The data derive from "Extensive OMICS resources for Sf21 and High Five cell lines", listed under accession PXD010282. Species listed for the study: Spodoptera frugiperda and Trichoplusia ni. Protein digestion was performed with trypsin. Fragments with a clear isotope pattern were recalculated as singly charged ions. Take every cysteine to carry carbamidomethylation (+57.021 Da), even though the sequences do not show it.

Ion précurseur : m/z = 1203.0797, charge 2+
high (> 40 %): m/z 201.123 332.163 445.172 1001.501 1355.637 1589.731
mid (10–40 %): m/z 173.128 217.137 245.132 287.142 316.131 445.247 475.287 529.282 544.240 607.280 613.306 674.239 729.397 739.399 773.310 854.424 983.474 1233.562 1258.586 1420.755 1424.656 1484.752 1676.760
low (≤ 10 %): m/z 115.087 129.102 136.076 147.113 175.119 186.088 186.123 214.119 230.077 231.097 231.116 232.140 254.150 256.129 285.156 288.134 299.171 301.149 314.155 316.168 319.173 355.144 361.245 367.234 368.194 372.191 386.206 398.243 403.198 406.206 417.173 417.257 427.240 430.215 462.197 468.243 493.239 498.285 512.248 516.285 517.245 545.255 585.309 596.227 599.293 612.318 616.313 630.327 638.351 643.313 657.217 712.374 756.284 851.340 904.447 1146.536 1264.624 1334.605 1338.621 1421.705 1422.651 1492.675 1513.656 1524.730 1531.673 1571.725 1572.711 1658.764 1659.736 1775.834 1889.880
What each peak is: y1-H2O (129.102), immonium Y (136.076), y1 (147.113), a2 (173.128), b2 (201.123), SPA internal (256.129), ANV internal (285.156), IAN internal (299.171), NVS internal (301.149), b3-H2O (314.155), MIA internal (316.168), b3 (332.163), y3 (361.245), b4-H2O (427.240), MIAN internal (430.215), b4 (445.247), y4 (475.287), b5 (516.285), b6-H2O (612.318), b6-NH3 (613.306), b6 (630.327), y5 (638.351), b7-NH3 (712.374), b7 (729.397), y6 (739.399), y7 (854.424), y8 (983.474), y9 (1146.536), y10 (1233.562), y11 (1334.605), y13 (1492.675), y14-H2O (1571.725), y14-NH3 (1572.711), y14 (1589.731), y15-H2O (1658.764), y15-NH3 (1659.736), y15 (1676.760), y16 (1775.834), y17 (1889.880)
Match: TVMIANVSPASTSYEDTYNTLK, probability 99%
Formula: C104H165N25O38S
Theoretical neutral mass: 2404.1468 Da
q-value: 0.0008
Observed mass: 2404.145 Da